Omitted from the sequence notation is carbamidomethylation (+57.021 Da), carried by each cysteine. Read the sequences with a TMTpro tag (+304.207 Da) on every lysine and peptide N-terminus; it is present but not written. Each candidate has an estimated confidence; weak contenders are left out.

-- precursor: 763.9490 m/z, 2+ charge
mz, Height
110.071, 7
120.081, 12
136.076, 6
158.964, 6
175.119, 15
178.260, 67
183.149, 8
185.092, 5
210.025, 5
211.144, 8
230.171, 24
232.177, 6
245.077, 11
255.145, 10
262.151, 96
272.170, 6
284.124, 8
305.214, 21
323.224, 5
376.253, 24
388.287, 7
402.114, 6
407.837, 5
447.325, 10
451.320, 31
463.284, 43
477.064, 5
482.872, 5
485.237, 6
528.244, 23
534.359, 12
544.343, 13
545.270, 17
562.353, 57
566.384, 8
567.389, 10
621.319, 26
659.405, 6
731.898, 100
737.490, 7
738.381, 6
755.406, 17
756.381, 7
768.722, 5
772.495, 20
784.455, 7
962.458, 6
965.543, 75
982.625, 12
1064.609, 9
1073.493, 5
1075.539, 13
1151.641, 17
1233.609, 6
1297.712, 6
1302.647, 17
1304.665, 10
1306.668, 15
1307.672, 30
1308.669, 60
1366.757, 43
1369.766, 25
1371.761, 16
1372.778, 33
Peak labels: y1 = 175.119, y2 = 262.151, y5 = 545.270, y7 = 755.406, y9 = 965.543, y10 = 1064.609, y11 = 1151.641, b1 = 376.253, b2 = 463.284, b3 = 562.353, b4 = 659.405, b5 = 772.495, b7 = 982.625, y5-NH3 = 528.244, y7-NH3 = 738.381, b3-H2O = 544.343, a3 = 534.359, internal PAD = 284.124, intact tag = 305.214
What it could be:
1. ASVPIPIPADSR: almost certain
Modified residues: only the fixed ones | Bonds covered: 8 of 11 | Measured neutral mass: 1525.883 Da

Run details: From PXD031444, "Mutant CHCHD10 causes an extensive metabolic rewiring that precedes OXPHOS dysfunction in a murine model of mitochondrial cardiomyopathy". Sampled organism(s): Mus musculus. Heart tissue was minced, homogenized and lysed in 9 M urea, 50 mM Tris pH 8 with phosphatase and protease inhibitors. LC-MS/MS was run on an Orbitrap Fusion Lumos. Proteolysis was carried out with trypsin. Fragmentation by HCD; spectra measured on Orbitrap Fusion Lumos.